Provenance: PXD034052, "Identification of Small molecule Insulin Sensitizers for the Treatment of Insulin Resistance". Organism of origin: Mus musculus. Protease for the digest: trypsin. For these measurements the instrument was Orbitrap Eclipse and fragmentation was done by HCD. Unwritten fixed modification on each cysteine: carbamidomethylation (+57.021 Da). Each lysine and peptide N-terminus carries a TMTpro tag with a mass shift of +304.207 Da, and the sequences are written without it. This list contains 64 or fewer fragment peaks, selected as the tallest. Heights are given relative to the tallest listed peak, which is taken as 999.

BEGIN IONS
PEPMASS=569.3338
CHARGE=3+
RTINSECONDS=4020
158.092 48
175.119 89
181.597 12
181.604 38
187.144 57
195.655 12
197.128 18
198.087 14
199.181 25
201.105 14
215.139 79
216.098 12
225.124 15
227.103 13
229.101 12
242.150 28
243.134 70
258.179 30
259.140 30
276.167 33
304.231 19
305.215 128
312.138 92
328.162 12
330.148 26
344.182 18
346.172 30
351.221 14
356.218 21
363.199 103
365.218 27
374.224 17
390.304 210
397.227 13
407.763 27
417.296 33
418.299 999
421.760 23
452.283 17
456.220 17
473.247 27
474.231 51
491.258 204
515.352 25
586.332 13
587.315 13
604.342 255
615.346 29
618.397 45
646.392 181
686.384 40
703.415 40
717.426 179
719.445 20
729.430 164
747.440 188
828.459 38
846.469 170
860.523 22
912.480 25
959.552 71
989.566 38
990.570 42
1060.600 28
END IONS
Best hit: IPMTLELLQSTR - 99%
Mods: only the fixed ones | Calculated monoisotopic mass: 1704.9769 Da | Share of listed intensity explained: 89% | Bond coverage: 11 of 11 | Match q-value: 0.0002 | Protein: Transcription elongation factor A protein 1 (Tcea1, P10711) | Location: 34-45 | Measured neutral mass: 1704.980 Da | Order taken from the database: none
Fragment ions:
158.092,y1-NH3
175.119,y1
187.144,TL-CO internal
197.128,TL-H2O internal
198.087,QS-H2O internal
201.105,PM-CO internal
215.139,TL internal
216.098,QS internal
225.124,LE-H2O internal
229.101,PM internal
242.150,LQ internal
243.134,LE internal
259.140,y2-NH3
276.167,y2
305.215,tag ion
312.138,PMT-H2O internal
330.148,PMT internal
344.182,TLE internal
346.172,y3-NH3
356.218,LEL internal
363.199,y3
390.304,a1
418.299,b1
473.247,y4-H2O
474.231,y4-NH3
491.258,y4
515.352,b2
586.332,y5-H2O
587.315,y5-NH3
604.342,y5
618.397,a3
646.392,b3
717.426,y6
719.445,a4
729.430,b4-H2O
747.440,b4
828.459,y7-H2O
846.469,y7
860.523,b5
959.552,y8
989.566,b6
990.570,b6 iso1
1060.600,y9